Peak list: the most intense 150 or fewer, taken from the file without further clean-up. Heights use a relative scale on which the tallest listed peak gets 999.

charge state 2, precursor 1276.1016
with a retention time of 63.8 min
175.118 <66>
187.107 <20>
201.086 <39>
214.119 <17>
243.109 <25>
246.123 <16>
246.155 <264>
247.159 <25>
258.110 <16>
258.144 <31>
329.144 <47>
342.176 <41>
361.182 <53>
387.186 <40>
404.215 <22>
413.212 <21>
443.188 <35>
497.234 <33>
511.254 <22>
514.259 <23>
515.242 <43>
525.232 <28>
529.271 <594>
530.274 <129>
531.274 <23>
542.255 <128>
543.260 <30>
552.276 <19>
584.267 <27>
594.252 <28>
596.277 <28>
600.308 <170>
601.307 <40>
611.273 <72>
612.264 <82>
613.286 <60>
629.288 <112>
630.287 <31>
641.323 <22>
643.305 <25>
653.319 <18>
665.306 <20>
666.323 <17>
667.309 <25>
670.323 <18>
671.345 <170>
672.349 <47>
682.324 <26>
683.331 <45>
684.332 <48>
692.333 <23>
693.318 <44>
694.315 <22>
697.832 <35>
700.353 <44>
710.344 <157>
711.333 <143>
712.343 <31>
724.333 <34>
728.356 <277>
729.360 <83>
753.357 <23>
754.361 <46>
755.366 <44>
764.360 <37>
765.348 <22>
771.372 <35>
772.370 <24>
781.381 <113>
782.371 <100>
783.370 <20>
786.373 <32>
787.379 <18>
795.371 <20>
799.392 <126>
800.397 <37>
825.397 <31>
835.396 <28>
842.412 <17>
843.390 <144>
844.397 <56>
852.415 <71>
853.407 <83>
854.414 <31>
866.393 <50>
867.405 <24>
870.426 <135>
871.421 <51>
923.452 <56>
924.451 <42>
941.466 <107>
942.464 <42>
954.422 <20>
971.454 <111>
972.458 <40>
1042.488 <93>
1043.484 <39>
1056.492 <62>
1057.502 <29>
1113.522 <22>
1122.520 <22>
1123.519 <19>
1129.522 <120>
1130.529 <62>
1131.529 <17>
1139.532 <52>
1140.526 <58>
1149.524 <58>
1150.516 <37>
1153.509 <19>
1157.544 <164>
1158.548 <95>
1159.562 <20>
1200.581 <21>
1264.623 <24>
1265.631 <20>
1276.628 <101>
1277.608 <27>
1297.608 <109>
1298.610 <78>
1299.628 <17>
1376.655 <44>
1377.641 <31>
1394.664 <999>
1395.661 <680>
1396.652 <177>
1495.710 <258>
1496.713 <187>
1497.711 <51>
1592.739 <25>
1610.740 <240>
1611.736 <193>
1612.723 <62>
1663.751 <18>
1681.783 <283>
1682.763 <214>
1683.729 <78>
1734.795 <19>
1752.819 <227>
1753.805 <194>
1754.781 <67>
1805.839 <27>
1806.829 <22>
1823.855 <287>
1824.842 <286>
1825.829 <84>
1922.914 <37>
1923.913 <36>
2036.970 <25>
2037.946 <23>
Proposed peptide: SVAEQNVAAADTPPASAQGDAAPADAR
P(correct): 99%
Runners-up: none
Mods: none; Formula: C104H167N33O42; Monoisotopic mass: 2550.1946 Da; Precursor error: -2.3 ppm; Intensity explained: 76%
Fragment annotation:
175.118  y1
187.107  b2
201.086  int(AE)
214.119  int(NV)
243.109  int(QN)
246.155  y2
247.159  y2 M+1
258.110  int(EQ)
258.144  b3
329.144  int(AEQ)
342.176  int(QNV)
361.182  y3
387.186  b4
413.212  int(QNVA)
443.188  int(AEQN)
497.234  b5-H2O
515.242  b5
529.271  y5
530.274  y5 M+1
531.274  y5 M+2
552.276  int(PPASAQ)
600.308  y6
601.307  y6 M+1
611.273  b6-H2O
612.264  b6-NH3
629.288  b6
630.287  b6 M+1
671.345  y7
672.349  y7 M+1
697.832  y15²⁺
710.344  b7-H2O
711.333  b7-NH3
712.343  b7-NH3 M+1
728.356  b7
729.360  b7 M+1
781.381  b8-H2O
782.371  b8-NH3
783.370  b8-NH3 M+1
786.373  y8
787.379  y8 M+1
799.392  b8
800.397  b8 M+1
843.390  y9
844.397  y9 M+1
852.415  b9-H2O
853.407  b9-NH3
854.414  b9-NH3 M+1
870.426  b9
923.452  b10-H2O
924.451  b10-H2O M+1
941.466  b10
942.464  b10 M+1
954.422  y10-NH3
971.454  y10
972.458  y10 M+1
1042.488  y11
1043.484  y11 M+1
1056.492  b11
1057.502  b11 M+1
1129.522  y12
1130.529  y12 M+1
1131.529  y12 M+2
1139.532  b12-H2O
1140.526  b12-H2O M+1
1157.544  b12
1158.548  b12 M+1
1297.608  y14
1298.610  y14 M+1
1376.655  y15-H2O
1377.641  y15-NH3
1394.664  y15
1395.661  y15 M+1
1495.710  y16
1496.713  y16 M+1
1497.711  y16 M+2
1592.739  y17-H2O
1610.740  y17
1611.736  y17 M+1
1663.751  y18-H2O
1681.783  y18
1734.795  y19-H2O
1752.819  y19
1805.839  y20-H2O
1806.829  y20-H2O M+1
1823.855  y20
1922.914  y21
1923.913  y21 M+1
2036.970  y22

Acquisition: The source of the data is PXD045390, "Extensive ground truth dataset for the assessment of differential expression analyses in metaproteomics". Protease used: trypsin. Peptides were fragmented with HCD and the spectra were recorded on Orbitrap Exploris 480.